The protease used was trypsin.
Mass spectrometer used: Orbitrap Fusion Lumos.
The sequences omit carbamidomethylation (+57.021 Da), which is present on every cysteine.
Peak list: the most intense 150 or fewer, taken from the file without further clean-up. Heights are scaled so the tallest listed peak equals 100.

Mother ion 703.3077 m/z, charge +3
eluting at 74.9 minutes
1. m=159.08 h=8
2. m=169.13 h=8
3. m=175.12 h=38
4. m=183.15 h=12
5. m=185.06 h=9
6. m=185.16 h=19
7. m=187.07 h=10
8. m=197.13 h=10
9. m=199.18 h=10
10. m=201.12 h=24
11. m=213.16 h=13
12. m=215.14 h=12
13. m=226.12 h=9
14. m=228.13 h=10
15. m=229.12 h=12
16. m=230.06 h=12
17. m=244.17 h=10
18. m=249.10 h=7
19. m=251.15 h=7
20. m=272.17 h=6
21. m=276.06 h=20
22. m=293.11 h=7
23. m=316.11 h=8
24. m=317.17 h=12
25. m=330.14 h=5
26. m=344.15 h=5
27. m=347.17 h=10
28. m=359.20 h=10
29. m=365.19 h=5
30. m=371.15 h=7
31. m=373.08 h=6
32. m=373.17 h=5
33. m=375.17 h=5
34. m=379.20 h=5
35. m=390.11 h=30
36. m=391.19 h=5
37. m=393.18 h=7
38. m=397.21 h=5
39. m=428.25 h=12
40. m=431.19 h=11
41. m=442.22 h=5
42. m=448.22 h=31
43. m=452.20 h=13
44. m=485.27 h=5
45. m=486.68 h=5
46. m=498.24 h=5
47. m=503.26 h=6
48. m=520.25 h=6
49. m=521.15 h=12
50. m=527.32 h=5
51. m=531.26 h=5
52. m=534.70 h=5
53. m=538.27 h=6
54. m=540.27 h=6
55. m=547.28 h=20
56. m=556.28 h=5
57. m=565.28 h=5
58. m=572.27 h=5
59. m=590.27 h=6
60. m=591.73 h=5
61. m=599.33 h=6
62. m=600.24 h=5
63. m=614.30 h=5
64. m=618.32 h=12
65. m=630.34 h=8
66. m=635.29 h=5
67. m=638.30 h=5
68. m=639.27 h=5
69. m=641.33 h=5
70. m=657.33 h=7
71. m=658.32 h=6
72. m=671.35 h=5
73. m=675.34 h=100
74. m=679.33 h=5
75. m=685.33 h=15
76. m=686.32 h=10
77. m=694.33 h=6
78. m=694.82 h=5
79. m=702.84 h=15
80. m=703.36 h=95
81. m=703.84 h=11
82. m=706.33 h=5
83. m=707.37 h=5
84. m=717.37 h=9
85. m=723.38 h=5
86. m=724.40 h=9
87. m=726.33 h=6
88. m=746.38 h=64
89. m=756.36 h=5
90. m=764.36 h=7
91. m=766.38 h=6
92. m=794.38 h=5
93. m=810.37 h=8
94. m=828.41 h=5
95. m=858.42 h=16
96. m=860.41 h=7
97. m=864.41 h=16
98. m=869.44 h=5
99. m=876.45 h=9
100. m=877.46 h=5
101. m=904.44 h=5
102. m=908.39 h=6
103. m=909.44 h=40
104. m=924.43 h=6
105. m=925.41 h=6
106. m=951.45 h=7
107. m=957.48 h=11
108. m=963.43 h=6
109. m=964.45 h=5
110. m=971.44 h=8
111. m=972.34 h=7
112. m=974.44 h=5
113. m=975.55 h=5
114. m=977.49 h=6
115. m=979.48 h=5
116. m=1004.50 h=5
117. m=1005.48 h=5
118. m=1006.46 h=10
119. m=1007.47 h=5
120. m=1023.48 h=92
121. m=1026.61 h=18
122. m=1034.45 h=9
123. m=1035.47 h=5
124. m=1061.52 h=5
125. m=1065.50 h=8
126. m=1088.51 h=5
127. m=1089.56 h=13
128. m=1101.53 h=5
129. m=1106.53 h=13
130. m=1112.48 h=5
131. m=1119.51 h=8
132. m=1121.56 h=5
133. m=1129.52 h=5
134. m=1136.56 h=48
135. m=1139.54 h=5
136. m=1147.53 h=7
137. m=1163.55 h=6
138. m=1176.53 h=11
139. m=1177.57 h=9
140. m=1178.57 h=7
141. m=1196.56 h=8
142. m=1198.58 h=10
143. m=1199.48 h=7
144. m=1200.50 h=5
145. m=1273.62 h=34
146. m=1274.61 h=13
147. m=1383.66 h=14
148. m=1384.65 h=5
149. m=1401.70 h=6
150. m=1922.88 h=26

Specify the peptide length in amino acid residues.
It has 18 residues.

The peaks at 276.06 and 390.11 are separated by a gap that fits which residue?
The gap equals 114.05 and corresponds to asparagine (N), which has a residue mass of 114.04.

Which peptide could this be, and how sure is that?
CDNMWQHINYAGAVTGDR 0.99

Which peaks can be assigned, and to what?
int TG = 159.08, y1 = 175.12, int VT = 201.12, int IN = 228.13, int HI = 251.15, b2 = 276.06, y3-NH3 = 330.14, int HIN = 365.19, b3-NH3 = 373.08, int VTGD = 373.17, b3 = 390.11, y4-NH3 = 431.19, y4 = 448.22, int WQH = 452.20, b7 2+ = 486.68, b4 = 521.15, b8-NH3 2+ = 534.70, y5 = 547.28, b9-NH3 2+ = 591.73, b9 2+ = 600.24, y6 = 618.32, y7-H2O = 657.33, y7-NH3 = 658.32, y7 = 675.34, y8 = 746.38, y9 = 909.44, b7 = 972.34, y17 2+ = 974.44, y10-H2O = 1005.48, y10-NH3 = 1006.46, y10 = 1023.48, y11 = 1136.56, b9 = 1199.48, y12 = 1273.62, y12 M+1 = 1274.61, y13-H2O = 1383.66, y13-NH3 = 1384.65